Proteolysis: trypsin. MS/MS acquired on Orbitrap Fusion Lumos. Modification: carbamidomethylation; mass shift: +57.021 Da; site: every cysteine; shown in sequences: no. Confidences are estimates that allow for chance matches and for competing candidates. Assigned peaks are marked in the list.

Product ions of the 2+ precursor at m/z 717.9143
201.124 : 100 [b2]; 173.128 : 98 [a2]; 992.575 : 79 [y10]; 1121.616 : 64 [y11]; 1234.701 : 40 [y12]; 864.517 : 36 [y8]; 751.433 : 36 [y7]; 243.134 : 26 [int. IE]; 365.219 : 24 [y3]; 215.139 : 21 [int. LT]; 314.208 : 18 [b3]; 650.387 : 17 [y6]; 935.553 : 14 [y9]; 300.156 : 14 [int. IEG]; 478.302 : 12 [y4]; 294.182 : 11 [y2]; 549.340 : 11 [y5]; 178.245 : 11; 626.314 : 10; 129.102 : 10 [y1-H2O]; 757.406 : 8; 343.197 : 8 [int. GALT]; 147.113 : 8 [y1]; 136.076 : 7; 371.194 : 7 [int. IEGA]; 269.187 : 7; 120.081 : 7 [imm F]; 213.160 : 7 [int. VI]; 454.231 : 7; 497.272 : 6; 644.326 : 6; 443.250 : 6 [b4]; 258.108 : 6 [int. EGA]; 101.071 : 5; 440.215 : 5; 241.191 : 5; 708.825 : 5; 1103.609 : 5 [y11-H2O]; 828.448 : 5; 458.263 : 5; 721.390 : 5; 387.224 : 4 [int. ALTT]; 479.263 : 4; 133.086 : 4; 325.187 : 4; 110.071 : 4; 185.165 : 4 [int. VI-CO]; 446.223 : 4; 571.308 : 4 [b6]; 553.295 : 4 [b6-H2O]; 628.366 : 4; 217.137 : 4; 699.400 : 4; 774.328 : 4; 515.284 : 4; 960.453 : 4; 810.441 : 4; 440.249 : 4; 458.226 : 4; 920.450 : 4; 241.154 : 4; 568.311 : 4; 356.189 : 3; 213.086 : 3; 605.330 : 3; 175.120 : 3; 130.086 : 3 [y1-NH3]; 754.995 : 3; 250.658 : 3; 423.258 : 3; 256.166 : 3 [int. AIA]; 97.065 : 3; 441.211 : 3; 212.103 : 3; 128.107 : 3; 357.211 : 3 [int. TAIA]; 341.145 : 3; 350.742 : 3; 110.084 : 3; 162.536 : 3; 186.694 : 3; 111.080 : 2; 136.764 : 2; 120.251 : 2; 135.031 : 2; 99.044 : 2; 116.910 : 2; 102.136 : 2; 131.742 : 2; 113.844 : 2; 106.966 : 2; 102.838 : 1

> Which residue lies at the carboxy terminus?
Lysine, i.e. K.

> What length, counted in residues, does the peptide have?
Length: 14 residues.

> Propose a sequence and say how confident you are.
{"TVIEGALTTAIAFK": "almost certain"}

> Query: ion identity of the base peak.
Peak at m/z 201.124, assigned b2: the first 2 residues (TV), charge 1+.

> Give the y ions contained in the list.
y1, y2, y3, y4, y5, y6, y7, y8, y9, y10, y11 and y12.